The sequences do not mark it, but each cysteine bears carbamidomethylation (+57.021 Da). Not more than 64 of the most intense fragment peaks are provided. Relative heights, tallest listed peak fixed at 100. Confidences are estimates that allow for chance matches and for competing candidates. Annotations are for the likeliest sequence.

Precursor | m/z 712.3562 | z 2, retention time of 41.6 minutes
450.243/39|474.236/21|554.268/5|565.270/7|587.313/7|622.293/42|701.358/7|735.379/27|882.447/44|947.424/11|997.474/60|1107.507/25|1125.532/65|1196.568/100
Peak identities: 450.243 -> y4, 554.268 -> y10-H2O 2+, 565.270 -> y5, 622.293 -> y6, 735.379 -> y7, 882.447 -> y8, 997.474 -> y9, 1125.532 -> y10, 1196.568 -> y11
Call: NLAQDFLGDFGAR 0.99
Chemical formula: C63H94N18O20; Theoretical neutral mass: 1422.6892 Da; Precursor error: +6.1 ppm; Share of listed intensity explained: 84%; Backbone bonds with an ion: 8 of 12; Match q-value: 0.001; Observed mass: 1422.698 Da; Order not fixed by the main ion series: N1-L2, F10-R13

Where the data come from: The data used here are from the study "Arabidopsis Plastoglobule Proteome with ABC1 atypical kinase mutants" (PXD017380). Sample species: Arabidopsis thaliana. Conditions of this sample: strain: Col-0; time: 2.5 weeks growth; medium: soil, 16 hour photoperiod. Protease for the digest: trypsin. What were the spectra measured on? Q Exactive.